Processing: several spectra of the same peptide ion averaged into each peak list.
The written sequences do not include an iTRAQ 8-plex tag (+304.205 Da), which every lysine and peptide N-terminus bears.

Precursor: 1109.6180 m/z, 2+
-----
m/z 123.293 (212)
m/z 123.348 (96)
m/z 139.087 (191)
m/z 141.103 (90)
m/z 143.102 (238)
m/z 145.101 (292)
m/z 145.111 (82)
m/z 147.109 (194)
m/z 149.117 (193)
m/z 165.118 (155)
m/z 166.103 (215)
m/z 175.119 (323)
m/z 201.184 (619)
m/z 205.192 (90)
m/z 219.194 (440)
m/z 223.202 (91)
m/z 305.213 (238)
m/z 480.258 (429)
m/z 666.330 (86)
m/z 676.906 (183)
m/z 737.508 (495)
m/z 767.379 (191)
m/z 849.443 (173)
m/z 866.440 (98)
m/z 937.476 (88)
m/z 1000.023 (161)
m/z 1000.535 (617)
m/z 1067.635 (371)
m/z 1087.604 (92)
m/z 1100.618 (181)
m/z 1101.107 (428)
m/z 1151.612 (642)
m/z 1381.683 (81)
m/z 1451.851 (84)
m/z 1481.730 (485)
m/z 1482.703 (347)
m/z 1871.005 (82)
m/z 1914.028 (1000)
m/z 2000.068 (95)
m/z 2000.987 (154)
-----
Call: KTNDTLAVTGEAFSR
Estimated probability: 0.99
Other candidates: -
Modifications: only the fixed ones
Chemical formula: C82[13C]14H160N26[15N]2O31
Intensity explained: 41%
Bond coverage: 8 of 14
What each peak is:
ion	m/z
y1	175.119
cleaved tag	305.213
y4	480.258
y6	666.330
b7²⁺	676.906
b1	737.508
y7	767.379
y8	866.440
y9	937.476
b4	1067.635
parent-H2O²⁺	1100.618
parent-NH3²⁺	1101.107
y11	1151.612
y14	1481.730

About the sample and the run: Sample: Escherichia coli. Fragmentation | HCD.